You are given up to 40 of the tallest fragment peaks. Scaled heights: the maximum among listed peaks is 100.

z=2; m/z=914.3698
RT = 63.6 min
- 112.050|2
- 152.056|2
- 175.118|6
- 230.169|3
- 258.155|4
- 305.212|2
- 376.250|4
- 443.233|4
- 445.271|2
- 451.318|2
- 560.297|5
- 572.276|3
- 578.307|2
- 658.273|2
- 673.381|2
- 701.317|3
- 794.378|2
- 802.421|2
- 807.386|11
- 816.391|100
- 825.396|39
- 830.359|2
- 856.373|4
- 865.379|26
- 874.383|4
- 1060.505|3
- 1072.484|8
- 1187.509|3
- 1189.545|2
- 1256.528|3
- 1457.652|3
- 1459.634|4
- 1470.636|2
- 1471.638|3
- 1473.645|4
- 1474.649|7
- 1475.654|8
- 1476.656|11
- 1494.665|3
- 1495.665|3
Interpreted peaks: 175.118 -> y1, 258.155 -> y2-H3PO4, 305.212 -> intact tag, 376.250 -> b1, 443.233 -> y4-H3PO4, 445.271 -> b2-H3PO4, 560.297 -> b3-H3PO4, 572.276 -> y5-H3PO4, 658.273 -> b3, 673.381 -> b4-H3PO4, 701.317 -> y6-H3PO4, 802.421 -> b5-H3PO4, 830.359 -> y7-H3PO4, 865.379 -> p-H3PO4++, 1060.505 -> b7-H3PO4, 1072.484 -> y9-H3PO4, 1187.509 -> y10-H3PO4, 1189.545 -> b8-H3PO4
Matches:
#1 (tmtpro)-AS(ph)DLEEEENAT(ph)R - confident
Molecular formula: C61[13C]7H113N17[15N]2O35P2
Precursor error: -2.6 ppm
Intensity explained: 28%
Bonds covered: 3 of 11
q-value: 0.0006

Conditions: The sample: fraction: 1. Cleaved with trypsin. Fragmentation mode: HCD.